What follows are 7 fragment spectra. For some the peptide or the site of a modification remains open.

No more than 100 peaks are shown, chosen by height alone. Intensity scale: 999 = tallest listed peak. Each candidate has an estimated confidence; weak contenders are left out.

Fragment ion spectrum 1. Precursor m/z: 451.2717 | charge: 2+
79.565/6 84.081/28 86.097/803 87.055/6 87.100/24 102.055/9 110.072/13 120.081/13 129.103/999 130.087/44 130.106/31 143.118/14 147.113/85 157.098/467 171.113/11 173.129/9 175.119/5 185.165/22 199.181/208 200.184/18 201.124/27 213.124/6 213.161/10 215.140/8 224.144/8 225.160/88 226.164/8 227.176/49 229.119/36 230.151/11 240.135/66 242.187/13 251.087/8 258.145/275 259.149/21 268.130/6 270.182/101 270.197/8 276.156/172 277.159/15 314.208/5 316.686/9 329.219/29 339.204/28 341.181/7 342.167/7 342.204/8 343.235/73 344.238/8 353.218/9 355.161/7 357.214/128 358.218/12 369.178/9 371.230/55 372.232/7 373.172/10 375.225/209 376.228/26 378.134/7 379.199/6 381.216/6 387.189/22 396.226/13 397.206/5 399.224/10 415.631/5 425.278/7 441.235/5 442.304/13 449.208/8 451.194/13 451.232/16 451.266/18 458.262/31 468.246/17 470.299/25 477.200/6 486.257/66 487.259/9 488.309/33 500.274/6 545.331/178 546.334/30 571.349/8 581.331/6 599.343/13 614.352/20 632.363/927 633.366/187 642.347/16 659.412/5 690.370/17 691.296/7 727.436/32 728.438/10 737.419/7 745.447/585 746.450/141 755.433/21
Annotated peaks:
- 147.113: y1
- 276.156: y2
- 375.225: y3
- 488.309: y4
- 545.331: y5
- 632.363: y6
- 316.686: y6²⁺
- 745.447: y7
- 129.103: y1-H2O
- 130.087: y1-NH3
- 258.145: y2-H2O
- 357.214: y3-H2O
- 470.299: y4-H2O
- 614.352: y6-H2O
- 727.436: y7-H2O
- 143.118: internal GI-CO
- 171.113: internal GI
- 173.129: internal IS-CO
- 185.165: internal IV-CO
- 201.124: internal IS
- 213.161: internal IV
- 229.119: internal VE
- 270.182: internal GIV
- 342.204: internal IVE
- 371.230: internal ISGI
- 399.224: internal GIVE
- 84.081: imm K-NH3
- 86.097: imm L/I
- 102.055: imm E
- 87.100: imm L/I 13C
- 130.106: y1-H2O 13C
- 259.149: y2-H2O 13C
- 277.159: y2 13C
- 358.218: y3-H2O 13C
- 372.232: internal ISGI 13C
- 376.228: y3 13C
- 546.334: y5 13C
- 633.366: y6 13C
- 728.438: y7-H2O 13C
- 746.450: y7 13C
Plausible peptides:
* [Acetyl]-IISGIVEK at M+1 90%
Monoisotopic mass: 899.5328 Da; Neutral mass: 900.529 Da (M+1 peak)

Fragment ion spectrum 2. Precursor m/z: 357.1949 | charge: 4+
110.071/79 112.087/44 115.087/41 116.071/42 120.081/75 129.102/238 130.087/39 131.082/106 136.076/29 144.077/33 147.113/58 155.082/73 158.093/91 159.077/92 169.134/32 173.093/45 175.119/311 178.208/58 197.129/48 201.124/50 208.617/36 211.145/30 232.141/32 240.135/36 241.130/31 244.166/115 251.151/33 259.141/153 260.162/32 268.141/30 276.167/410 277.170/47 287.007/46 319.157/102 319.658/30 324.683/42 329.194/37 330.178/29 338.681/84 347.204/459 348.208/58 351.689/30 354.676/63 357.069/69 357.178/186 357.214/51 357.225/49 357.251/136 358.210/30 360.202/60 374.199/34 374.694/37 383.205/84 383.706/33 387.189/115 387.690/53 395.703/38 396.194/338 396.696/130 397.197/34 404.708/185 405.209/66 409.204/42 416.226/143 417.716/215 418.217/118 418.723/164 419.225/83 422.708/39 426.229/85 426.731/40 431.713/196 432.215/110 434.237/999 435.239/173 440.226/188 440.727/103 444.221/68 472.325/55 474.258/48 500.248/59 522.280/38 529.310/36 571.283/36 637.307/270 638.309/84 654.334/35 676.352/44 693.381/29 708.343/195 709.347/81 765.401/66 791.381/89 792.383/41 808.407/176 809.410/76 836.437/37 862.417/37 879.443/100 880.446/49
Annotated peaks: none made
Plausible peptides: none found
Neutral mass: 1424.750 Da

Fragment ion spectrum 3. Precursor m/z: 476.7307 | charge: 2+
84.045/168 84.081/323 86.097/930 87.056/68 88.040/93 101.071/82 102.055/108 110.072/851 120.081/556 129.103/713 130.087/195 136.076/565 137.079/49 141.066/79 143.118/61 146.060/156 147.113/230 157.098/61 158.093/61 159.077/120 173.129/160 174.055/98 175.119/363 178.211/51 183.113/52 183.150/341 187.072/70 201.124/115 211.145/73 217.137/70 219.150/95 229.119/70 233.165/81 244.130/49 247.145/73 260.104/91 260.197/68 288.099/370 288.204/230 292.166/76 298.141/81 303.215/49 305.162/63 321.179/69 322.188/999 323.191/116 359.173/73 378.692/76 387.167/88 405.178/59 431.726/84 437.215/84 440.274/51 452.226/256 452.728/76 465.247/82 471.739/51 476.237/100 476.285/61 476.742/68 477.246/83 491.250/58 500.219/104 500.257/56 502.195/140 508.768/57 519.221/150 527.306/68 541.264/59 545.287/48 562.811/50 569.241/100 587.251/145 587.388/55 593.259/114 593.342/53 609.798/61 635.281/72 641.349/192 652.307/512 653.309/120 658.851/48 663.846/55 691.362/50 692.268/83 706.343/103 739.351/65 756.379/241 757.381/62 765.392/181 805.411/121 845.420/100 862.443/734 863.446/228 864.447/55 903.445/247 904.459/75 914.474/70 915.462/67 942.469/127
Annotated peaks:
- 201.124: b2
- 593.259: b5
- 706.343: b6
- 805.411: b7
- 229.119: y2-H2O
- 183.113: b2-H2O
- 298.141: b3-NH3
- 173.129: a2
- 476.742: precursor²⁺
- 84.045: imm E-H2O
- 86.097: imm L/I
- 87.056: imm N
- 102.055: imm E
- 136.076: imm Y
- 137.079: imm Y 13C
Plausible peptides:
* TVNYN[Deamidated]IVE 50%
* TVN[Deamidated]YNIVE 40%
Too few site-determining ions to place the modification firmly.
Neutral mass: 951.447 Da

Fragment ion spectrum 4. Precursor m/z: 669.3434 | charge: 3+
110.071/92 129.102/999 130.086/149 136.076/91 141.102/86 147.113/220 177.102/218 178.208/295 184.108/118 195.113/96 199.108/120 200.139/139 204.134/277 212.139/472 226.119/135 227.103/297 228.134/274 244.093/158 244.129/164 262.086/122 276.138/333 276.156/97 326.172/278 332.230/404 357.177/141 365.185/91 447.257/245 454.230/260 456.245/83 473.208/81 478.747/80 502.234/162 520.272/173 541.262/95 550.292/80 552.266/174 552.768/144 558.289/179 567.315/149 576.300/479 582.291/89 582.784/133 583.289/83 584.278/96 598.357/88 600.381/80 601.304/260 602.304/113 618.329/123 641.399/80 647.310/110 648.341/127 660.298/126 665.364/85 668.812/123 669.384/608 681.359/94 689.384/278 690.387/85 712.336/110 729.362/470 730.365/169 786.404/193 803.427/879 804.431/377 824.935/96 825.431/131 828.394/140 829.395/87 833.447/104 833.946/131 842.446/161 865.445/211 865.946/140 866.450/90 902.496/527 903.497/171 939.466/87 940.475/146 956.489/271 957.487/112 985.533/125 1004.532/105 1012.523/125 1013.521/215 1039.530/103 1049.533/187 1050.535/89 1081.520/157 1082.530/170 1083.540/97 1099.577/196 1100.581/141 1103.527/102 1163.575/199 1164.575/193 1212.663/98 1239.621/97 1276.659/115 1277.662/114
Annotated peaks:
- 147.113: y1
- 204.134: y2
- 332.230: y3
- 447.257: y4
- 576.300: y5
- 689.384: y6
- 803.427: y7
- 902.496: y8
- 1049.533: y9
- 1163.575: y10
- 582.291: y10²⁺
- 1276.659: y11
- 865.445: y15²⁺
- 276.138: b2
- 502.234: b4
- 601.304: b5
- 729.362: b6
- 365.185: b6²⁺
- 842.446: b7
- 956.489: b8
- 478.747: b8²⁺
- 1103.527: b9
- 552.266: b9²⁺
- 129.102: y1-H2O
- 130.086: y1-NH3
- 558.289: y5-H2O
- 786.404: y7-NH3
- 985.533: y9-CH4SO
- 1099.577: y10-CH4SO
- 550.292: y10-CH4SO²⁺
- 1212.663: y11-CH4SO
- 833.447: y15-CH4SO²⁺
- 212.139: b2-CH4SO
- 584.278: b5-NH3
- 665.364: b6-CH4SO
- 712.336: b6-NH3
- 939.466: b8-NH3
- 1039.530: b9-CH4SO
- 828.394: b14-H2O²⁺
- 199.108: internal PE-CO
- 200.139: internal VQ-CO
- 227.103: internal PE
- 228.134: internal VQ
- 244.129: internal DK
- 262.086: internal NM[Oxidation]
- 326.172: internal PEV
- 357.177: internal EVQ
- 454.230: internal PEVQ
- 456.245: internal VNIE
- 473.208: internal M[Oxidation]PEV
- 567.315: internal PEVQL
- 681.359: internal PEVQLN
- 552.768: b9²⁺ 13C
- 582.784: y10²⁺ 13C
- 583.289: y10²⁺ 13C2
- 602.304: b5 13C
- 690.387: y6 13C
- 730.365: b6 13C
- 804.431: y7 13C
- 833.946: y15-CH4SO²⁺ 13C
- 865.946: y15²⁺ 13C
- 866.450: y15²⁺ 13C2
- 903.497: y8 13C
- 940.475: b8-NH3 13C
- 957.487: b8 13C
- 1050.535: y9 13C
- 1100.581: y10-CH4SO 13C
- 1164.575: y10 13C
- 1277.662: y11 13C
Plausible peptides:
* KM[Oxidation]PEVQLNM[Oxidation]VNIEDKGK at M+1 99%
Monoisotopic mass: 2004.0020 Da; Neutral mass: 2005.008 Da (M+1 peak)

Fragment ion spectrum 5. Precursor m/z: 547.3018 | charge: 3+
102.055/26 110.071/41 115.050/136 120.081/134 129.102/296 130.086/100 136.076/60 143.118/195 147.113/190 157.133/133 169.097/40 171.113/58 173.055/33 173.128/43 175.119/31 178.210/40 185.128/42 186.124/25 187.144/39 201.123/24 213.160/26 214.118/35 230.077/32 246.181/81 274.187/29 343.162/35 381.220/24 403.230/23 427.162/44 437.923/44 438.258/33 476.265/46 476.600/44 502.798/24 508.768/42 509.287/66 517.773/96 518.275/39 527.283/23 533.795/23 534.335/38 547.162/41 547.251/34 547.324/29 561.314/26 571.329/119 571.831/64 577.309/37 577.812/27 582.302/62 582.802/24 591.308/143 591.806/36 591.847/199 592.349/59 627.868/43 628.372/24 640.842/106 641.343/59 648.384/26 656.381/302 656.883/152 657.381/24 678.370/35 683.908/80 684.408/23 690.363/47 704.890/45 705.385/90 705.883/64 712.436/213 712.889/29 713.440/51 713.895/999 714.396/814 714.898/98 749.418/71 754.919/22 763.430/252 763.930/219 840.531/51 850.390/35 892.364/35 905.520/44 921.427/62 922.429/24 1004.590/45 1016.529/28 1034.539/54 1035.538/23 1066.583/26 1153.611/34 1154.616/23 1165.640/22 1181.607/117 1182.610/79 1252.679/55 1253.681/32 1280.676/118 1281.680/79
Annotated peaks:
- 147.113: y1
- 246.181: y2
- 749.418: y7
- 905.520: y8
- 1004.590: y9
- 502.798: y9²⁺
- 571.329: y10²⁺
- 627.868: y11²⁺
- 656.381: y12²⁺
- 437.923: y12³⁺
- 713.895: y13²⁺
- 476.265: y13³⁺
- 763.430: y14²⁺
- 509.287: y14³⁺
- 129.102: y1-H2O
- 130.086: y1-NH3
- 704.890: y13-H2O²⁺
- 705.385: y13-NH3²⁺
- 754.919: y14-NH3²⁺
- 185.128: a2
- 143.118: internal GL-CO
- 169.097: internal PA
- 171.113: internal GL
- 173.055: internal N[Deamidated]G
- 110.071: imm H
- 120.081: imm F
- 438.258: y12³⁺ 13C
- 476.600: y13³⁺ 13C
- 571.831: y10²⁺ 13C
- 628.372: y11²⁺ 13C
- 656.883: y12²⁺ 13C
- 657.381: y12²⁺ 13C2
- 705.883: y13-NH3²⁺ 13C
- 714.396: y13²⁺ 13C
- 714.898: y13²⁺ 13C2
- 763.930: y14²⁺ 13C
Plausible peptides:
* [Acetyl]-AVN[Deamidated]GLHVRPASTFVK at M+1 90%
Monoisotopic mass: 1637.8889 Da; Neutral mass: 1638.884 Da (M+1 peak)

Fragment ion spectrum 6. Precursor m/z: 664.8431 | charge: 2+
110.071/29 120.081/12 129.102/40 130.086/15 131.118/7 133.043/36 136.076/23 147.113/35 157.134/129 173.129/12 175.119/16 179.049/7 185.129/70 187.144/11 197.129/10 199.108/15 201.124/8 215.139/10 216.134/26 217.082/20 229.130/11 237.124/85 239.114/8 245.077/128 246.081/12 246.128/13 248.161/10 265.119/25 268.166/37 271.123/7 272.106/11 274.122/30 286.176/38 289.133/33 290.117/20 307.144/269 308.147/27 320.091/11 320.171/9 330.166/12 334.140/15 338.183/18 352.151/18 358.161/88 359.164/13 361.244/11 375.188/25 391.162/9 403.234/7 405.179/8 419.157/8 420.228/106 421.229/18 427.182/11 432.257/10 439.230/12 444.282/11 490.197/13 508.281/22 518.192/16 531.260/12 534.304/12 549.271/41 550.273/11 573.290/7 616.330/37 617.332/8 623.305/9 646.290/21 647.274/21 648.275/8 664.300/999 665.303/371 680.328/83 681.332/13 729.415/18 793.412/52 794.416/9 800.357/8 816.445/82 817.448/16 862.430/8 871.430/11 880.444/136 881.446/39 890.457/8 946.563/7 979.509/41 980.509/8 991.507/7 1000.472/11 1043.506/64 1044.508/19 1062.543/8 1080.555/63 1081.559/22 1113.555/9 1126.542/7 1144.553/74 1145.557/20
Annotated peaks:
- 147.113: y1
- 248.161: y2
- 361.244: y3
- 508.281: y4
- 623.305: y5
- 680.328: y6
- 793.412: y7
- 880.444: y8
- 1043.506: y9
- 1144.553: y10
- 185.129: b2
- 286.176: b3
- 129.102: y1-H2O
- 130.086: y1-NH3
- 444.282: y4-CH4SO
- 616.330: y6-CH4SO
- 729.415: y7-CH4SO
- 816.445: y8-CH4SO
- 862.430: y8-H2O
- 979.509: y9-CH4SO
- 1080.555: y10-CH4SO
- 1126.542: y10-H2O
- 268.166: b3-H2O
- 157.134: a2
- 320.091: internal GDM[Oxidation]
- 334.140: internal TYS-H2O
- 352.151: internal TYS
- 136.076: imm Y
- 617.332: y6-CH4SO 13C
- 681.332: y6 13C
- 794.416: y7 13C
- 817.448: y8-CH4SO 13C
- 881.446: y8 13C
- 980.509: y9-CH4SO 13C
- 1044.508: y9 13C
- 1081.559: y10-CH4SO 13C
- 1145.557: y10 13C
Plausible peptides:
* AITYSIGDM[Oxidation]LTK 99%
Monoisotopic mass: 1327.6694 Da; Neutral mass: 1327.672 Da

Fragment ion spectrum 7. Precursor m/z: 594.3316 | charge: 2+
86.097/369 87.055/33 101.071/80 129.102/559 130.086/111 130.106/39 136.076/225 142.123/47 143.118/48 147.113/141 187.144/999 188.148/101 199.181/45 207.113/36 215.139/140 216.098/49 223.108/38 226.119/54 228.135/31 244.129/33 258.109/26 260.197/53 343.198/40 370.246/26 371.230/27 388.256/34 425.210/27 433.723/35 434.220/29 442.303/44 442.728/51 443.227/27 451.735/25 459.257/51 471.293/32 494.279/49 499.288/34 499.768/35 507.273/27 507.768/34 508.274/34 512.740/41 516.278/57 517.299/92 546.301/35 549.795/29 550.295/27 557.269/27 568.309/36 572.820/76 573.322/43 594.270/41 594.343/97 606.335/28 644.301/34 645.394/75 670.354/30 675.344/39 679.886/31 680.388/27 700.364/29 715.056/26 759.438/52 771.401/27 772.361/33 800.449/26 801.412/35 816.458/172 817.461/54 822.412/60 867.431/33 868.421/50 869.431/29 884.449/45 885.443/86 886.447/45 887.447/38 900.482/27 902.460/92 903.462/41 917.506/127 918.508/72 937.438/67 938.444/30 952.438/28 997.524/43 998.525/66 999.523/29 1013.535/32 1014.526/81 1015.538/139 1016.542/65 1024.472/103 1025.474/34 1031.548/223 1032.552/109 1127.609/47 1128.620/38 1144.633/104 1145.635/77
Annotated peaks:
- 147.113: y1
- 260.197: y2
- 388.256: y3
- 517.299: y4
- 645.394: y5
- 759.438: y6
- 816.458: y7
- 917.506: y8
- 459.257: y8²⁺
- 1031.548: y9
- 516.278: y9²⁺
- 670.354: b6
- 129.102: y1-H2O
- 130.086: y1-NH3
- 370.246: y3-H2O
- 371.230: y3-NH3
- 499.288: y4-H2O
- 900.482: y8-NH3
- 1013.535: y9-H2O
- 1014.526: y9-NH3
- 507.273: y9-H2O²⁺
- 507.768: y9-NH3²⁺
- 343.198: a3
- 86.097: imm L/I
- 87.055: imm N
- 101.071: imm Q
- 130.106: y1-H2O 13C
- 508.274: y9-NH3²⁺ 13C
- 817.461: y7 13C
- 918.508: y8 13C
- 1015.538: y9-NH3 13C
- 1016.542: y9-NH3 13C2
- 1032.552: y9 13C
Plausible peptides:
* [Acetyl]-INTGNKEQIK at M+1 90%
Monoisotopic mass: 1185.6354 Da; Neutral mass: 1186.649 Da (M+1 peak)

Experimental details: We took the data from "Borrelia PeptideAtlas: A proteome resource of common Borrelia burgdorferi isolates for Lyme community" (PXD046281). Derived from Borreliella burgdorferi. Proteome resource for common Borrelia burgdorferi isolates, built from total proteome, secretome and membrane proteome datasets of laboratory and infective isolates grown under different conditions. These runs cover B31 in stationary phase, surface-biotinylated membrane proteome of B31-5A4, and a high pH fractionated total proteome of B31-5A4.